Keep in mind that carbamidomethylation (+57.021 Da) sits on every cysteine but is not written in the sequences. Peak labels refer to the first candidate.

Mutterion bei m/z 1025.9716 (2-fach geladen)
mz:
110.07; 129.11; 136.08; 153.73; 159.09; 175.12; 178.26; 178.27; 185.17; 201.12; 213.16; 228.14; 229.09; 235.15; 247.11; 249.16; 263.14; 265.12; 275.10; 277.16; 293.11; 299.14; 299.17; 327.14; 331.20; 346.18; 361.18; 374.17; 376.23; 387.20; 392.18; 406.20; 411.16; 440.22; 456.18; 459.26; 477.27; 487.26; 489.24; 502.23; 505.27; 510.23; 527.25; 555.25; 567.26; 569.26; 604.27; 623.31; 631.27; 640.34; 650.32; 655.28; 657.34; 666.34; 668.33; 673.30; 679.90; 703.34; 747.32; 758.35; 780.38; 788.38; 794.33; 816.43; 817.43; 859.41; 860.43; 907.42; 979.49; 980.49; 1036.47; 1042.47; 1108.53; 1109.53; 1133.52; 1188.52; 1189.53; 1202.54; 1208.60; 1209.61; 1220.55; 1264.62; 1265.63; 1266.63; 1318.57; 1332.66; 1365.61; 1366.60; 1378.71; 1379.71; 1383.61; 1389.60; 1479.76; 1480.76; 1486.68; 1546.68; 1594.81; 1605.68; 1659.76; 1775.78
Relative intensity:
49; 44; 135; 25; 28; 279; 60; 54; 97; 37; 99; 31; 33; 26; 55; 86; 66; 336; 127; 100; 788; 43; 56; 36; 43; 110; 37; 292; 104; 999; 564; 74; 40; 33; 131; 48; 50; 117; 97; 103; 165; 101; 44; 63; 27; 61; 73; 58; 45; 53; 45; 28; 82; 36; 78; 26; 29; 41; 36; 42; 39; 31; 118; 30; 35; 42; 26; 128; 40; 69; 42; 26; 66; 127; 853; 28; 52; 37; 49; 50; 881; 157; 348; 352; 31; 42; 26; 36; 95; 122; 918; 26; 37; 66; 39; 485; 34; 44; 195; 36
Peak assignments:
m/z 175.12: y1
m/z 387.20: y3
m/z 502.23: y4
m/z 631.27: y5
m/z 794.33: y6
m/z 907.42: y7
m/z 1036.47: y8
m/z 1133.52: y9
m/z 567.26: y9^2
m/z 1220.55: y10
m/z 1383.61: y11
m/z 1546.68: y12
m/z 1659.76: y13
m/z 293.11: b2
m/z 392.18: b3
m/z 505.27: b4
m/z 668.33: b5
m/z 510.23: y8-17^2
m/z 1202.54: y10-18
m/z 1365.61: y11-18
m/z 275.10: b2-18
m/z 374.17: b3-18
m/z 487.26: b4-18
m/z 650.32: b5-18
m/z 265.12: a2
m/z 477.27: a4
m/z 640.34: a5
m/z 185.17: internal-VL-28
m/z 213.16: internal-VL
m/z 235.15: internal-YV-28
m/z 249.16: internal-LY-28
m/z 263.14: internal-YV
m/z 277.16: internal-LY
m/z 299.14: internal-YY-28
m/z 327.14: internal-YY
m/z 376.23: internal-YVL
m/z 406.20: internal-ELY
m/z 440.22: internal-LYY
m/z 527.25: internal-LYYS
m/z 747.32: internal-PELYED
m/z 136.08: immonium Y
m/z 1366.60: y11-18+i
Possible peptides:
1. EYVLYYSPELYEDPDR	99%
PTMs: none
Mass error: +3.8 ppm
Bond coverage: 13 of 15
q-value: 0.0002
Protein's organism: Rhizobium etli
Order not shown by the fragments: E1-Y2, P14-D15
Another precursor seems to contribute: DLNNNTIGVEYLVDQGER, charge 2, m/z 1025.00; its peaks: y3 361.18, y4 489.24, y5 604.27, y6 703.34, y7 816.43, y8 979.49, y9 1108.53, y11 1264.62

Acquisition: The sample derives from Rhizobium etli CFN 42. Conditions of this sample: strain: CFN42; material: bacteroids from root nodules; setting: symbiosis with Phaseolus vulgaris; time: 18 days post-inoculation. Digested with trypsin. Which instrument and fragmentation? LTQ and HCD.